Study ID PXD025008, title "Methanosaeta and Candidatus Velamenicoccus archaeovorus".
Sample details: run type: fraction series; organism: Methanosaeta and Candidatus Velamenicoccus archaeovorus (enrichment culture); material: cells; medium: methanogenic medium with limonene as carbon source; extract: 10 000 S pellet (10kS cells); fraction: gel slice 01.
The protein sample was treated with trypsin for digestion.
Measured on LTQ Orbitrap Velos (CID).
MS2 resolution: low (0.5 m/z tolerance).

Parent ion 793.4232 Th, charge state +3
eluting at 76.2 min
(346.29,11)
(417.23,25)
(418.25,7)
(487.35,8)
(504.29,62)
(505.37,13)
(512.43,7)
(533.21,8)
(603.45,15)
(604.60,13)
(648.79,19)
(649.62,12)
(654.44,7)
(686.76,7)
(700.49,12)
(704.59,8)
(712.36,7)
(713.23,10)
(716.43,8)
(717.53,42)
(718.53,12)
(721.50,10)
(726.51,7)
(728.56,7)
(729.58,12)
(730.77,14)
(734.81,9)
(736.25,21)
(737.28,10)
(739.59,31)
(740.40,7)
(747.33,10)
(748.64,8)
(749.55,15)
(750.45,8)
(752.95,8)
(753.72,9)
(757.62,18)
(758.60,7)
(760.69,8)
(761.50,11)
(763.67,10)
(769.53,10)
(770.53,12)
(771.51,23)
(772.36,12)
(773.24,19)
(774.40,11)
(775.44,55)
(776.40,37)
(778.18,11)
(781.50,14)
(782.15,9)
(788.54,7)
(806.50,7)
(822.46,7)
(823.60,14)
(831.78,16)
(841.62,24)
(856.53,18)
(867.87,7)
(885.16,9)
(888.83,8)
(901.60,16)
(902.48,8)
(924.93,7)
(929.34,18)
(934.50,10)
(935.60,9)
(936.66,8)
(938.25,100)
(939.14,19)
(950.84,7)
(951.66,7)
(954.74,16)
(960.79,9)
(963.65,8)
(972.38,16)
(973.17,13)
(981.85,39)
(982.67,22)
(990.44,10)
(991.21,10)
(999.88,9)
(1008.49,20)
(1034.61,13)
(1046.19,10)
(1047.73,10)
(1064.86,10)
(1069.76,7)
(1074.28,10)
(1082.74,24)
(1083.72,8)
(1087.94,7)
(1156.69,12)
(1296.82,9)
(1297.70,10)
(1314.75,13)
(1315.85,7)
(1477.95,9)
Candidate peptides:
* TLALLDTIIDSSAYLANVSAGNR - secure
Modifications: none
Calculated mass: 2377.2489 Da
Error: -0.5 ppm
Share of listed intensity explained: 47%
Observed mass: 2377.248 Da
Residues whose order the peaks leave open: T1-L2, A3-L5, D6-T7, S12-A13, G21-R23
Fragment ions:
346.29 y3+
417.23 y4+
418.25 y4+ isotope
487.35 y5-NH3+
504.29 y5+
505.37 y5+ isotope
512.43 b5+
603.45 y6+
700.49 y7-NH3+ or a7+
713.23 y14++
717.53 y7+
718.53 y7+ isotope
728.56 b7+
739.59 b14++
769.53 y15++
770.53 y8-H2O+
771.51 y8-NH3+
772.36 y8-NH3+ isotope
788.54 y8+
822.46 b16-H2O++
823.60 b8-H2O+
831.78 b16++
841.62 b8+
888.83 b17++
901.60 y9+
902.48 y9+ isotope
929.34 b18-H2O++
938.25 b18++
954.74 b9+
981.85 b19++
1069.76 b10+
1082.74 y21++
1156.69 b11+
1314.75 b13+
1315.85 b13+ isotope
1477.95 b14+